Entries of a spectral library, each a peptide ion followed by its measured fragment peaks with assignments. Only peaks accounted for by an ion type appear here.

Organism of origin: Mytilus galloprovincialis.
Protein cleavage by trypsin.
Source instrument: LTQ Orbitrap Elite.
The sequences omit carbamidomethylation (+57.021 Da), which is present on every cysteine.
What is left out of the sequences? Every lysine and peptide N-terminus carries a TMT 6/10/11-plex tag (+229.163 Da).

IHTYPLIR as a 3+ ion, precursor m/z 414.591
-----
110.071 56% imm(H),
136.075 52% imm(Y),
158.092 7% y1-NH3,
175.119 30% y1,
183.149 22% internal PL-CO,
199.181 5% internal LI-CO,
211.144 20% internal PL,
227.175 5% internal LI,
230.170 33% whole tag,
240.660 2% b2++,
271.176 14% y2-NH3,
288.203 10% y2,
315.259 36% a1,
343.254 59% b1,
384.260 6% y3-NH3,
401.287 25% y3,
452.317 15% a2,
480.312 53% b2,
498.339 100% y4,
553.365 5% a3,
563.349 11% b3-H2O,
581.361 12% b3,
644.375 2% y5-NH3,
661.403 14% y5,
762.449 8% y6
-----
Match confidence: very high

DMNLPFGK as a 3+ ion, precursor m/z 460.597
-----
230.170 16% whole tag,
345.199 18% b1,
376.276 15% y1,
433.298 45% y2,
476.238 41% b2,
562.288 54% a3,
580.367 49% y3,
590.282 100% b3,
675.373 17% a4,
677.420 19% y4,
703.368 22% b4
-----
Match confidence: very high

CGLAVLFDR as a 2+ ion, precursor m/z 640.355
-----
120.081 31% imm(F),
158.093 11% y1-NH3,
175.119 77% y1,
230.171 52% whole tag,
273.120 15% y2-NH3,
362.206 14% a1,
390.201 11% b1,
420.188 12% y3-NH3,
447.223 18% b2,
532.312 13% a3,
550.300 9% y4,
560.307 43% b3,
631.344 100% b4,
649.368 7% y5,
702.421 9% a5,
720.407 11% y6,
730.412 70% b5,
843.495 27% b6,
890.511 39% y8,
1279.699 23% precursor
-----
Match confidence: very high

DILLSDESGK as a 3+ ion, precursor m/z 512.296
-----
230.170 100% whole tag,
345.197 15% b1,
376.275 8% y1,
430.286 10% a2,
433.297 13% y2,
458.281 33% b2,
520.330 21% y3,
571.365 29% b3,
886.508 17% b6
-----
Match confidence: very high

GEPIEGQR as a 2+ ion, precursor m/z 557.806
-----
158.093 19% y1-NH3,
175.119 65% y1,
230.170 90% whole tag,
287.191 20% b1,
360.200 33% y3,
388.240 27% a2,
416.234 85% b2,
513.287 37% b3,
598.377 41% a4,
626.373 55% b4,
682.352 31% y6-NH3,
699.377 100% y6,
727.414 22% a5,
755.412 44% b5,
812.433 23% b6
-----
Match confidence: very high